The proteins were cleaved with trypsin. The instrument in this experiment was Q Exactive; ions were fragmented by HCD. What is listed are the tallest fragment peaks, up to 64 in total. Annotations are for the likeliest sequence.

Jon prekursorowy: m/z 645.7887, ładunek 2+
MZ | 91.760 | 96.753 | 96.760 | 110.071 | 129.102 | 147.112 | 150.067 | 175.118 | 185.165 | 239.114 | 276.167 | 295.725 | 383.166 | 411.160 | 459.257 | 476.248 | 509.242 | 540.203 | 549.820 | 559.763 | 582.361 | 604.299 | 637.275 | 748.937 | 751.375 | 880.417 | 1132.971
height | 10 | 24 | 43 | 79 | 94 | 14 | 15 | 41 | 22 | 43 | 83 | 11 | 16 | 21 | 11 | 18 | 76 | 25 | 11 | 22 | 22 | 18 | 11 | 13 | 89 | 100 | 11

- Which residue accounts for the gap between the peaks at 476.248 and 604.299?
  The gap amounts to 128.051; the matching residue is glutamine (Q) at residue mass 128.059.

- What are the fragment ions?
  175.118: y1+ +R | 276.167: y2+ +T | 476.248: y4+ +AE | 604.299: y5+ +Q | 751.375: y6+ +F | 880.417: y7+ +E | 509.242: y8++ +H | 559.763: y9++ +T | 411.160: b4+ | 540.203: b5+ +E | 383.166: a4+ | 637.275: precursor-NH3++ | 239.114: internal-TH | 110.071: Imm-H

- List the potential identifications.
  1. GDTHEFQAETR [confident]

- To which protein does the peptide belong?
  Heat shock protein 75 kDa, mitochondrial (TRIADDRAFT_25786, B3RX84, Trichoplax adhaerens), residues 8 to 18.